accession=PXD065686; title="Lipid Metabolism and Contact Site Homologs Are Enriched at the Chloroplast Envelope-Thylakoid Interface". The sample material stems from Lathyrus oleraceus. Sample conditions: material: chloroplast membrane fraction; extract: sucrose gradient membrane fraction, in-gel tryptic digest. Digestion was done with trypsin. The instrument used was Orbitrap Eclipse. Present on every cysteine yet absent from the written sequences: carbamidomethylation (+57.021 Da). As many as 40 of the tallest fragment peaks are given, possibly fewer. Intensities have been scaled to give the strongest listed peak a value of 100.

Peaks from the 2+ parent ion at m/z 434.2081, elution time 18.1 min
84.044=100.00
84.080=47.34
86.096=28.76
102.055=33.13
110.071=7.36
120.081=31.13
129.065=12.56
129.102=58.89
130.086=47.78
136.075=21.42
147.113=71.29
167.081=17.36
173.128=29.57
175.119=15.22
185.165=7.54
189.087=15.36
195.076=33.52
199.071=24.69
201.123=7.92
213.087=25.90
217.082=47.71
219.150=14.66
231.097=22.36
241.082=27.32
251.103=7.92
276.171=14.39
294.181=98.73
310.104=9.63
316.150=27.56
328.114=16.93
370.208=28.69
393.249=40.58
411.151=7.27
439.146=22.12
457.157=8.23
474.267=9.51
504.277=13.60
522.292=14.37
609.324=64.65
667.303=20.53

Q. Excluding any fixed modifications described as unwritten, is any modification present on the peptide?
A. The answer is no.

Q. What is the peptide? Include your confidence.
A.
- EESEVFK	almost certain, 99%

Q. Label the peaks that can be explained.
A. E-H2O immonium 84.044, K-NH3 immonium 84.080, a(1) 102.055, F immonium 120.081, y(1)-H2O 129.102, y(1)-NH3 130.086, y(1) 147.113, internal-ES-CO 189.087, internal-ES-H2O 199.071, internal-ES 217.082, a(2) 231.097, b(2)-H2O 241.082, y(2)-H2O 276.171, y(2) 294.181, internal-SEV 316.150, b(3)-H2O 328.114, y(3) 393.249, b(4)-H2O 457.157, y(4)-H2O 504.277, y(4) 522.292, y(5) 609.324

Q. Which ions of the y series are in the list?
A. y1, y2, y3, y4 and y5.

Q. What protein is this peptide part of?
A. GrpE protein homolog (KIW84_053944, A0A9D4WU13, Pisum sativum), residues 233 to 239.